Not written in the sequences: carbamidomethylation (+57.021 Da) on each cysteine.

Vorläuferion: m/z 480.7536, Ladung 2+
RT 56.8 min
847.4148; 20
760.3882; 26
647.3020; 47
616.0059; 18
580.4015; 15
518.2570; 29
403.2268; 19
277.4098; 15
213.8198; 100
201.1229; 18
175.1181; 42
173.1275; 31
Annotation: y1 +R = 175.1181; y3 +LD = 403.2268; y4 +D = 518.2570; y5 +E = 647.3020; y6 +I = 760.3882; y7 +S = 847.4148; b2 +LS = 201.1229; a2 = 173.1275
Putative IDs: {"LSIEDLDR": 0.99}
Mods: none; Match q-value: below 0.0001; Protein: Fumarate hydratase class II (fumC, P9WN93); Protein's organism: Mycobacterium tuberculosis; Measured neutral mass: 959.493 Da; Stretches of unproven order: L6-D7

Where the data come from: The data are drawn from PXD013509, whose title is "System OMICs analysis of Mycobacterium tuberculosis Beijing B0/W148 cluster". Source organism: Mycobacterium tuberculosis. Experimental condition: material: cells; medium: Middlebrook 7H9 with OADC; extract: whole-cell lysate, in-gel trypsin digest. Enzyme: trypsin. The spectra were recorded on Q Exactive.